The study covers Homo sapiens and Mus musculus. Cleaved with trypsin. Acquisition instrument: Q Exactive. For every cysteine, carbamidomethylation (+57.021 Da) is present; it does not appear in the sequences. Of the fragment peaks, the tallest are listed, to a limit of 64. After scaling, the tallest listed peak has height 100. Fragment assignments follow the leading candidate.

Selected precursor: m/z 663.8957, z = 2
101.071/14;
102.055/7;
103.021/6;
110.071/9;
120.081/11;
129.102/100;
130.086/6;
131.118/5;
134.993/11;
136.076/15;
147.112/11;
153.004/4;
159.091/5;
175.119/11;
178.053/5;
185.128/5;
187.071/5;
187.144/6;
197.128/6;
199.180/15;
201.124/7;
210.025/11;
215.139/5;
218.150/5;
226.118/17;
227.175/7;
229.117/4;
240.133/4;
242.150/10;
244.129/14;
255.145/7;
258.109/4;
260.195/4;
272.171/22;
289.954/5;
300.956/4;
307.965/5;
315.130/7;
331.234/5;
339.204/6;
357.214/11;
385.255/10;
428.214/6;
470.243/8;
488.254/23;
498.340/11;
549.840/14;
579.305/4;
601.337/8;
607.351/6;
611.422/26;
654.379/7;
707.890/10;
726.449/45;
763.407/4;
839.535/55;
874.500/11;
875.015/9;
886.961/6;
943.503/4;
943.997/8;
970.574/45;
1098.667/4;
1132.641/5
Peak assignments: y1 (175.119), LI-CO internal (199.180), a2 (201.124), LI internal (227.175), b2 (229.117), DK internal (244.129), y2-NH3 (255.145), y2 (272.171), b3-H2O (339.204), b3 (357.214), y3 (385.255), b4-H2O (470.243), b4 (488.254), y4 (498.340), y9^2 (549.840), b5 (601.337), y10^2 (607.351), y5 (611.422), y6 (726.449), y7 (839.535), y8 (970.574), y9 (1098.667)
Peptide: LDKMIDLIIPR
Conf.: 99%
Could also be: -
Chemical formula: C60H107N15O16S
Calculated monoisotopic mass: 1325.7741 Da
Precursor mass error: +2.1 ppm
Intensity explained: 48%
Source protein: Delta-1-pyrroline-5-carboxylate synthase (ALDH18A1, P54886)
Location: 548-558
Protein's organism: Homo sapiens
Measured neutral mass: 1325.777 Da
Stretches of unproven order: none